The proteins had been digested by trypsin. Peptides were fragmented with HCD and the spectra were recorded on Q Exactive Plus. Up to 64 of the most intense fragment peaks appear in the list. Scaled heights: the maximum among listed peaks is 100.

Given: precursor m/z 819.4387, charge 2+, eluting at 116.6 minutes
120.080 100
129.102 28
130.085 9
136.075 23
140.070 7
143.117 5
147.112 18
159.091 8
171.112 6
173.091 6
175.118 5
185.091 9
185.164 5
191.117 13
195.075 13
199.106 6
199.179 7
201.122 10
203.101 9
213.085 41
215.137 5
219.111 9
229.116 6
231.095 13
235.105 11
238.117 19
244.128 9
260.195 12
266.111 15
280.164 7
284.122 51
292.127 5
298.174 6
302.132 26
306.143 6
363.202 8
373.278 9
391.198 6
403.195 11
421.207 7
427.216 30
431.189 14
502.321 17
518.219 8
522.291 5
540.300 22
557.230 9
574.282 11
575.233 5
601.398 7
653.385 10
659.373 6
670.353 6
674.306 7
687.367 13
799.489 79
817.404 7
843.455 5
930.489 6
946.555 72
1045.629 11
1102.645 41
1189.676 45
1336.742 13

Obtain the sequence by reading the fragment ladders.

In neutral form, the 2+ precursor at m/z 819.4387 has a mass of 1636.863 Da.

y series | from C-terminus | start H2O + H+ (19.018):
y1 147.112: +128.094 = K
y2 260.195: +113.083 = L/I
y3 373.278: +113.083 = L/I
y4 502.321: +129.043 = E
y 799.489: +297.168 = a gap, left open
y 946.555: +147.066 = F
y 1045.629: +99.074 = V
y 1102.645: +57.016 = G
y 1189.676: +87.031 = S
y 1336.742: +147.066 = F
Last y ion to whole peptide (MH+): 301.13 = a gap, left open

b ladder (N-terminus first), start = proton (1.007):
b2 231.095: +230.088 = a gap consistent with E + T
b3 302.132: +71.037 = A

These steps get as far as [230.088 Da]AFSGVF[297.168 Da]ELLK, leaving the gaps open. I and L are not distinguished.

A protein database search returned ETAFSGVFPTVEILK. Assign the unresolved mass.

Gap 230.088 -> ET (230.090)
Gap 297.168 -> PTV (297.169)
The whole peptide comes to 1636.871 Da, against 1636.863 measured.

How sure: 90%
Annotation: [(120.080, "imm. F"), (129.102, "y1-H2O"), (130.085, "y1-NH3"), (147.112, "y1"), (171.112, "PT-CO internal"), (173.091, "TA internal"), (191.117, "AF-CO internal"), (199.106, "PT internal"), (201.122, "TV internal"), (203.101, "a2"), (213.085, "b2-H2O"), (219.111, "AF internal"), (229.116, "VE internal"), (231.095, "b2"), (235.105, "FS internal"), (244.128, "SGV internal"), (260.195, "y2"), (280.164, "PTV-H2O internal"), (284.122, "b3-H2O"), (292.127, "FSG internal"), (298.174, "PTV internal"), (302.132, "b3"), (306.143, "AFS internal"), (373.278, "y3"), (391.198, "FSGV internal"), (427.216, "PTVE internal"), (431.189, "b4-H2O"), (502.321, "y4"), (518.219, "b5-H2O"), (540.300, "PTVEI internal"), (653.385, "PTVEIL internal"), (674.306, "b7-H2O"), (799.489, "y7"), (946.555, "y8"), (1045.629, "y9"), (1102.645, "y10"), (1189.676, "y11"), (1336.742, "y12")]